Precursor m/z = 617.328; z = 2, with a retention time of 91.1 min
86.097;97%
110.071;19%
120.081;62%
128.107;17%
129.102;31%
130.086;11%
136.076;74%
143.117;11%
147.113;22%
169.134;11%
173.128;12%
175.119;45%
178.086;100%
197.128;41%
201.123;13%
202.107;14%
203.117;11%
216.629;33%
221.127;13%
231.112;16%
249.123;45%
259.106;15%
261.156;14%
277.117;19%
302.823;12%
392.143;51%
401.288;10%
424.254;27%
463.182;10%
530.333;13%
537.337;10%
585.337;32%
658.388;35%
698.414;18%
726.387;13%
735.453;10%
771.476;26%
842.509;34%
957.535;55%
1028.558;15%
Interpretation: [+42.0106]-YADALQEIIR
Est. probability: 0.85
Modifications: acetylation on the N-terminus | Molecular formula: C55H88N14O18 | Calculated mass: 1232.6401 Da | Bond coverage: 7 of 9 | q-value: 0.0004 | Protein: Sulfide:quinone oxidoreductase, mitochondrial (Sqor, Q9R112) | Residues: 242-251 | Measured neutral mass: 1232.641 Da | Stretches of unproven order: Y1-A2
Interpreted peaks: imm L/I 86.097; imm Y 136.076; y1 175.119; a1 178.086; a2 249.123; b2-18 259.106; b2 277.117; b3 392.143; y3 401.288; b4 463.182; y4 530.333; y5 658.388; y6 771.476; y7 842.509; y8 957.535

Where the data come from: This sample is of Mus musculus origin. Experimental condition: strain: C57BL/6; material: jejunum enterocytes. The digesting enzyme was trypsin. The peptide ions were fragmented by HCD.